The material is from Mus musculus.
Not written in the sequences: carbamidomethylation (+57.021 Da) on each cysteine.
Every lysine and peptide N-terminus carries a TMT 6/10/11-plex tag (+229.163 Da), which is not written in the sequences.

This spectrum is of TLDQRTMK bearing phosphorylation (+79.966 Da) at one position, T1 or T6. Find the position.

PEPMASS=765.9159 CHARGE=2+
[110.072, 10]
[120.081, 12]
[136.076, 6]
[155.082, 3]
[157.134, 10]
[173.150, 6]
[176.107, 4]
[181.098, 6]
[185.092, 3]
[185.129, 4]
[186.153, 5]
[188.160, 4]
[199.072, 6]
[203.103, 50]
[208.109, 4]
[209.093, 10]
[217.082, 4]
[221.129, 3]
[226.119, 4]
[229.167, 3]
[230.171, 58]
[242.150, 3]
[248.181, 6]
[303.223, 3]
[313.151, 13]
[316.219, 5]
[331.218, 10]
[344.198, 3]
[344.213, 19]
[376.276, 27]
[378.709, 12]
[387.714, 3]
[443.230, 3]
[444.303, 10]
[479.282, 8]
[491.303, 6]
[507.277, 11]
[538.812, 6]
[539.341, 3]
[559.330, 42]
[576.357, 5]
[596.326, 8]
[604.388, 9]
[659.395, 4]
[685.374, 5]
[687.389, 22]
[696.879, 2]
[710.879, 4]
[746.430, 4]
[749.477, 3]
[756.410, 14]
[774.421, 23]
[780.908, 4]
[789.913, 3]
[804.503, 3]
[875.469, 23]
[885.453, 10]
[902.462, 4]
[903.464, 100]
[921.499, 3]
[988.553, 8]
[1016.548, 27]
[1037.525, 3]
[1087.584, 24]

TLDQRT(ph)MK, modified at T6. The signal assigned to b2 at 444.303, b3 at 559.330 and b4 at 687.389 is compatible with T6 and not with T1.

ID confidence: fairly high, 90%
Fragment matches:
230.171 cleaved tag
303.223 a1
331.218 b1
376.276 y1
444.303 b2
559.330 b3
659.395 a4
687.389 b4